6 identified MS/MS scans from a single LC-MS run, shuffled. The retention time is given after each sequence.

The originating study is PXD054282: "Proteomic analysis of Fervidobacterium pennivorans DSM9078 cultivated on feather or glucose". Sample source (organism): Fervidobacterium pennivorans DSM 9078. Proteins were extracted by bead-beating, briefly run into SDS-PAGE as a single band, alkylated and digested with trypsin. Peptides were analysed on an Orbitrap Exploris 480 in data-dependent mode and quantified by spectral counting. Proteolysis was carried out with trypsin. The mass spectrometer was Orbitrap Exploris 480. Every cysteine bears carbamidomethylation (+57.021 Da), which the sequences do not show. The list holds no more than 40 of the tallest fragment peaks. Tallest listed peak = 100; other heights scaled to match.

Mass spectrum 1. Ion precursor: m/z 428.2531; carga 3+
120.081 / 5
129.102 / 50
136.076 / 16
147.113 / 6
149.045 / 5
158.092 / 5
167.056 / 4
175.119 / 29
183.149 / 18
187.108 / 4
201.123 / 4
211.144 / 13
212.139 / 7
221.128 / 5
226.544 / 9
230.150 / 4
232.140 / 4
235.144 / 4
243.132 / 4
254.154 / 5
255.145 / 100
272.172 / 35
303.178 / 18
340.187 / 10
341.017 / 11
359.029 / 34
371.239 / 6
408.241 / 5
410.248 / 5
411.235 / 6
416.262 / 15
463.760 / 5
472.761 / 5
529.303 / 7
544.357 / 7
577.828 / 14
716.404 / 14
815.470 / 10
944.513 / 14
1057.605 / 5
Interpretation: KPLEVGDKLAGR
Confidence in the match: 99%
Labelled peaks: 158.092 = y1-NH3 | 175.119 = y1 | 232.140 = y2 | 303.178 = y3 | 340.187 = internal PLE | 408.241 = y8²⁺ | 416.262 = y4 | 463.760 = y9-H2O²⁺ | 472.761 = y9²⁺ | 529.303 = y10²⁺ | 544.357 = y5 | 577.828 = y11²⁺ | 716.404 = y7 | 815.470 = y8 | 944.513 = y9 | 1057.605 = y10
RT: 23.5 min

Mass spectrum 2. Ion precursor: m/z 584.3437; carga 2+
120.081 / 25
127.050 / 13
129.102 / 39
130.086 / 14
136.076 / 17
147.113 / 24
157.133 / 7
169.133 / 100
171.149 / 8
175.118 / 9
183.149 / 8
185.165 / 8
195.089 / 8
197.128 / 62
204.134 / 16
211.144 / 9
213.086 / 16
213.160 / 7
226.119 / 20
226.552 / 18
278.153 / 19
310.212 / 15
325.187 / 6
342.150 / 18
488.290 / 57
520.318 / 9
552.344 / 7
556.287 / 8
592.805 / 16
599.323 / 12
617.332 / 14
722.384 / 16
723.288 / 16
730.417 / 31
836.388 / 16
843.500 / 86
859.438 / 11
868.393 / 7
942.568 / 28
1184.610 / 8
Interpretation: GAPVLLEPIMK
Confidence in the match: 99%
Labelled peaks: 129.102 = y1-H2O | 130.086 = y1-NH3 | 147.113 = y1 | 226.119 = b3 | 278.153 = y2 | 310.212 = internal PVL | 325.187 = b4 | 488.290 = y4 | 520.318 = y9²⁺ | 599.323 = y5-H2O | 617.332 = y5 | 730.417 = y6 | 843.500 = y7 | 942.568 = y8
RT: 75.0 min

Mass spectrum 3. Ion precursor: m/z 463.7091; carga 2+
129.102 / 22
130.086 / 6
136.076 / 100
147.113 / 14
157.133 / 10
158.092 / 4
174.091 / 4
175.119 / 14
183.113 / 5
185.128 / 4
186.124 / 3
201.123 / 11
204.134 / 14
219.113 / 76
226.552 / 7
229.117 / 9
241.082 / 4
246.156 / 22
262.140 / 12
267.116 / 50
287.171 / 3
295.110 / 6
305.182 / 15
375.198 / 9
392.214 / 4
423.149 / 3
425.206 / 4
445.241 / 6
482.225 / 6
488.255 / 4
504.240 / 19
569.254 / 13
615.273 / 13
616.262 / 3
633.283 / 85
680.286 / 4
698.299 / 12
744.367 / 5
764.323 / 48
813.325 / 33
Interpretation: IDESGYDK
Confidence in the match: 99%
Labelled peaks: 129.102 = y1-H2O | 130.086 = y1-NH3 | 136.076 = immonium Y | 147.113 = y1 | 201.123 = a2 | 229.117 = b2 | 262.140 = y2 | 423.149 = internal SGYD | 425.206 = y3 | 482.225 = y4 | 569.254 = y5 | 680.286 = y6-H2O | 698.299 = y6 | 813.325 = y7
RT: 17.8 min

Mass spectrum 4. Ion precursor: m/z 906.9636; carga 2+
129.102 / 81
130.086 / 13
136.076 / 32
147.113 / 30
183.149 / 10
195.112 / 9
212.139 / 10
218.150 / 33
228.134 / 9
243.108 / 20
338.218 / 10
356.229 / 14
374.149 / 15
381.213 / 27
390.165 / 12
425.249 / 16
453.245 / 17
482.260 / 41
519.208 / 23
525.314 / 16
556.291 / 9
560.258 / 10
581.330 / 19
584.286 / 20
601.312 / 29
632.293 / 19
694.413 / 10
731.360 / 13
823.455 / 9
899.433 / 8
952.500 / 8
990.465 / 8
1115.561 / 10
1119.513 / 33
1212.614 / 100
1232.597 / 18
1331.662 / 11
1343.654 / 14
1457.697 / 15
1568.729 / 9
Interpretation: KVQNMPYEEIVTYAK
Confidence in the match: 99%
Labelled peaks: 129.102 = y1-H2O | 130.086 = y1-NH3 | 136.076 = immonium Y | 147.113 = y1 | 218.150 = y2 | 228.134 = internal VQ | 243.108 = internal QN | 338.218 = b3-H2O | 356.229 = b3 | 374.149 = internal QNM | 381.213 = y3 | 390.165 = internal PYE | 453.245 = b4-NH3 | 482.260 = y4 | 519.208 = internal PYEE | 560.258 = b9²⁺ | 581.330 = y5 | 584.286 = b5-NH3 | 601.312 = b5 | 632.293 = internal PYEEI | 694.413 = y6 | 731.360 = internal PYEEIV | 823.455 = y7 | 952.500 = y8 | 990.465 = b8 | 1115.561 = y9 | 1119.513 = b9 | 1212.614 = y10 | 1232.597 = b10 | 1331.662 = b11 | 1343.654 = y11 | 1457.697 = y12 | 1568.729 = y13-NH3
RT: 60.5 min

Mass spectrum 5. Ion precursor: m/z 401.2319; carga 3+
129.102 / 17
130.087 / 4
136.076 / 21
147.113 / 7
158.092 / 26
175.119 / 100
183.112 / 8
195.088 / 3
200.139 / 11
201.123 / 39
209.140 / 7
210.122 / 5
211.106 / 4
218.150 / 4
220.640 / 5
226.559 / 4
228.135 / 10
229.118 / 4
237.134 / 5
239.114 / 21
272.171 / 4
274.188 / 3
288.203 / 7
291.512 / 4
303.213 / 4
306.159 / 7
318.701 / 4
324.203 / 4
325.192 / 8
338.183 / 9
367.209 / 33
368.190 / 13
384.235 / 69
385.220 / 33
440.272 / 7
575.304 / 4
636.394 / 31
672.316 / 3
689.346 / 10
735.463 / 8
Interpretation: DITHVPVHKR
Confidence in the match: 99%
Labelled peaks: 158.092 = y1-NH3 | 175.119 = y1 | 201.123 = a2 | 209.140 = internal HV-CO | 211.106 = b2-H2O | 220.640 = y3²⁺ | 229.118 = b2 | 237.134 = internal HV | 239.114 = internal TH | 291.512 = y7³⁺ | 303.213 = y2 | 318.701 = y5²⁺ | 325.192 = y8³⁺ | 338.183 = internal THV | 440.272 = y3 | 636.394 = y5 | 735.463 = y6
RT: 15.8 min

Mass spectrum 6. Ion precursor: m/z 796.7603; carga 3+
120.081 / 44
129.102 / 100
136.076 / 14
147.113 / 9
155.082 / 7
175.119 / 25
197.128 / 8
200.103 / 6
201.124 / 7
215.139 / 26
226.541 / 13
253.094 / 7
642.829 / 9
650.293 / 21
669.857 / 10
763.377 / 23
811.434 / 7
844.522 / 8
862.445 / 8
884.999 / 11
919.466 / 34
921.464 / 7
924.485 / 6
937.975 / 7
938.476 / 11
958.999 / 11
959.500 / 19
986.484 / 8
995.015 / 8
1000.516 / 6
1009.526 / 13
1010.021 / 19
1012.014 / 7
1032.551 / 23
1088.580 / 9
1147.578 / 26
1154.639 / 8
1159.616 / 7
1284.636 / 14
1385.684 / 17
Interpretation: ELKTGTIFITHDLGVISAMADR
Confidence in the match: 99%
Labelled peaks: 120.081 = immonium F | 175.119 = y1 | 201.124 = internal IS | 215.139 = a2 | 253.094 = internal HD | 650.293 = y6 | 669.857 = b12-H2O²⁺ | 763.377 = y7 | 862.445 = y8 | 919.466 = y9 | 958.999 = y18²⁺ | 959.500 = y18²⁺ 13C | 1000.516 = y19-H2O²⁺ | 1009.526 = y19²⁺ | 1010.021 = y19²⁺ 13C | 1032.551 = y10 | 1147.578 = y11 | 1284.636 = y12 | 1385.684 = y13
RT: 84.9 min